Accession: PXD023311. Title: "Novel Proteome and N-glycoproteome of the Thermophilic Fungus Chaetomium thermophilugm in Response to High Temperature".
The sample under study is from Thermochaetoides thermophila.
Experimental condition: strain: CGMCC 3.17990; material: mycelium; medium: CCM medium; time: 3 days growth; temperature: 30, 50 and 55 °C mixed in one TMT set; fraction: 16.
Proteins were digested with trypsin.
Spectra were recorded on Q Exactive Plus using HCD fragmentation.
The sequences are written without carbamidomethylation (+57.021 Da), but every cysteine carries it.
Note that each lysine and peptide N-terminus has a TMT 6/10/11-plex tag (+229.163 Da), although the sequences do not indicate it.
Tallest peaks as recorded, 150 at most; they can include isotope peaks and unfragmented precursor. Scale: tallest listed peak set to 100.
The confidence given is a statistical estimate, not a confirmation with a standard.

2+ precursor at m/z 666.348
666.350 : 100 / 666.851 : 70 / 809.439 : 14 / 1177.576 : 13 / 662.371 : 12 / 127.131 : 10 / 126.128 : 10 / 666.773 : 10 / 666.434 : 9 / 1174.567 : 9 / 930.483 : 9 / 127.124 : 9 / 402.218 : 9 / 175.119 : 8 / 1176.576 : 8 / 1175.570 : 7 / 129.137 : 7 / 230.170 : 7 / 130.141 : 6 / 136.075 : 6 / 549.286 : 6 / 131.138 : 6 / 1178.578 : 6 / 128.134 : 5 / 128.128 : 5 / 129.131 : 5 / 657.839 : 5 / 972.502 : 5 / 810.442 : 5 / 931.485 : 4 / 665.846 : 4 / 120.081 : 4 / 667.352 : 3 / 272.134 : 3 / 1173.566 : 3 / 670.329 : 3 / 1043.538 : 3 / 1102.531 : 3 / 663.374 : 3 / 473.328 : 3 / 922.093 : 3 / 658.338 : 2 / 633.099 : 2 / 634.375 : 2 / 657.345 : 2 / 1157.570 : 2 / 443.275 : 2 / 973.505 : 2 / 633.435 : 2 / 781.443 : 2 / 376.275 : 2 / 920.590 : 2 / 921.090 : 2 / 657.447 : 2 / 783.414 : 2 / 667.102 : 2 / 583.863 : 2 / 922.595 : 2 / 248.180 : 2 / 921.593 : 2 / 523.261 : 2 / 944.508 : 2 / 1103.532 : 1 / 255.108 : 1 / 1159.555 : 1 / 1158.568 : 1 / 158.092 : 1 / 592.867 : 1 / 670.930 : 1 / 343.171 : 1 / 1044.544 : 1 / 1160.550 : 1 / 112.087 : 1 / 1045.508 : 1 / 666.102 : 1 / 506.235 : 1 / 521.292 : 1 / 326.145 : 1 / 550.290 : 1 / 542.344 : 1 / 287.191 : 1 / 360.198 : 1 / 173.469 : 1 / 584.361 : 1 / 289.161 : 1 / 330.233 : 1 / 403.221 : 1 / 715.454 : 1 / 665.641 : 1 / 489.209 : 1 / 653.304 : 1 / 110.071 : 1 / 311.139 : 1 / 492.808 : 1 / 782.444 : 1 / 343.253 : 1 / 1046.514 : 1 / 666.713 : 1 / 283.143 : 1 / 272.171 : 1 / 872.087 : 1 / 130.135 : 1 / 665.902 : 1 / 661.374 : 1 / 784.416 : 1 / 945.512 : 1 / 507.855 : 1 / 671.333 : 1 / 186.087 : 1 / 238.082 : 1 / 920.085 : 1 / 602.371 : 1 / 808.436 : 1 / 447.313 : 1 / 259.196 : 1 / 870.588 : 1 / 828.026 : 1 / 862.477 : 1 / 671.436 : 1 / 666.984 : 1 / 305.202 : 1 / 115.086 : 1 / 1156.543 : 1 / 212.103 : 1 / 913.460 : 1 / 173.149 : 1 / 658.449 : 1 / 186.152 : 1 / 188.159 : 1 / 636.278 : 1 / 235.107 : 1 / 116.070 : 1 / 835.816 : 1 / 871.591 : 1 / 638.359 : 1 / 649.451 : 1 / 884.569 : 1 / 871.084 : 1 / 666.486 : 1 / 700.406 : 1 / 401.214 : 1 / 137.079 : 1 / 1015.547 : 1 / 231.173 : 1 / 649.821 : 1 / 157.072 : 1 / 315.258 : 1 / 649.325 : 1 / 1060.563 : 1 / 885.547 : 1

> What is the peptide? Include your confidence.
GDFIFYANR
P(correct): 0.99

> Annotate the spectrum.
immonium R-NH3 (112.09), immonium F (120.08), reporter ion (126.13), reporter ion (127.12), reporter ion (127.13), reporter ion (128.13), reporter ion (128.13), reporter ion (129.13), reporter ion (129.14), reporter ion (130.14), reporter ion (130.14), reporter ion (131.14), immonium Y (136.08), immonium Y isotope (137.08), y1-NH3 (158.09), y1 (175.12), AN internal (186.09), whole tag (230.17), whole tag isotope (231.17), YA internal (235.11), a1 (259.20), y2-NH3 (272.13), FY-CO internal (283.14), b1 (287.19), y2 (289.16), FY internal (311.14), y3-NH3 (343.17), y3 (360.20), b2 (402.22), b2 isotope (403.22), y4-NH3 (506.24), a3 (521.29), y4 (523.26), b3 (549.29), b3 isotope (550.29), a4 (634.38), y5-NH3 (653.30), p-H2O 2+ (657.35), p-NH3 2+ (657.84), p-NH3 2+ isotope (658.34), b4 (662.37), b4 isotope (663.37), p 2+ (666.35), y5 (670.33), y5 isotope (671.33), a5 (781.44), a5 isotope (782.44), y6 (783.41), y6 isotope (784.42), b5 (809.44), b5 isotope (810.44), y7-NH3 (913.46), y7 (930.48), y7 isotope (931.49), a6 (944.51), a6 isotope (945.51), b6 (972.50), b6 isotope (973.51), a7 (1015.55), b7 (1043.54), b7 isotope (1044.54), y8 (1045.51), y8 isotope (1046.51), b8 (1157.57), b8 isotope (1158.57)

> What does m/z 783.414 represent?
At m/z 783.414 the ion is y6, which denotes the last 6 residues (IFYANR), charge 1+.